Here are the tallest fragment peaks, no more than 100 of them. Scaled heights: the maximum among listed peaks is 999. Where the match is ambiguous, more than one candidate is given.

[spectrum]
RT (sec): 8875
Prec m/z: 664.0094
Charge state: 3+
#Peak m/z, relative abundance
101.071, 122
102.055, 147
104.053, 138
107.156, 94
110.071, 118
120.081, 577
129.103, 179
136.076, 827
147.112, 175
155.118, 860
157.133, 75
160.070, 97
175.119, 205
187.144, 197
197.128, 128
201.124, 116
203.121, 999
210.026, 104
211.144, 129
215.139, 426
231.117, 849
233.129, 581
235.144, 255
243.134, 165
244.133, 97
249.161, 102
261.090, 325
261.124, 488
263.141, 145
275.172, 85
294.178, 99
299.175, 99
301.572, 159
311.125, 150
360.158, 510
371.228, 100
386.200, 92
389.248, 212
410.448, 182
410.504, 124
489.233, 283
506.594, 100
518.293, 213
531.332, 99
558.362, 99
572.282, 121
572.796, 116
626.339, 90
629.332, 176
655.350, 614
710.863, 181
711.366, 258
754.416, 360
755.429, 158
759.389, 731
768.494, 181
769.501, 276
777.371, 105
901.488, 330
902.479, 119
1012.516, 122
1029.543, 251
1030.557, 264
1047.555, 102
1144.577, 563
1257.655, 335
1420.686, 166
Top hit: VMELPYLDQFVHETLR (very strong, 99%)
PTMs: none | Elemental formula: C91H140N22O26S | Theoretical neutral mass: 1989.0030 Da | Precursor mass error: +1.7 ppm | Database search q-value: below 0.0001 | Neutral mass: 1989.006 Da
Annotated peaks: 203.12 a(2); 231.12 b(2); 136.08 immonium Y; 759.39 y(12)^2; 655.35 y(5); 233.13 PY-CO internal; 120.08 immonium F; 1144.58 y(9); 360.16 b(3); 261.12 PY internal; 215.14 TL internal; 754.42 y(6); 1257.66 y(10); 901.49 y(7); 261.09 ME internal; 489.23 PYLD internal; 711.37 y(11)^2 iso1; 1029.54 y(8); 518.29 y(4); 389.25 y(3); 175.12 y(1); 187.14 TL-CO internal; 710.86 y(11)^2; 629.33 y(10)^2; 243.13 EL internal; 102.06 immonium E; 104.05 immonium M; 211.14 LP internal; 197.13 TL-H2O internal; 101.07 immonium Q; 1012.52 y(8)-NH3; 110.07 immonium H

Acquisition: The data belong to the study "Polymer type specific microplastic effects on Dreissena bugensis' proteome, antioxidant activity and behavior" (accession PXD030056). The origin of the sample is Dreissena rostriformis bugensis. The peptides come from proteins digested with trypsin. The instrument was Q Exactive HF-X.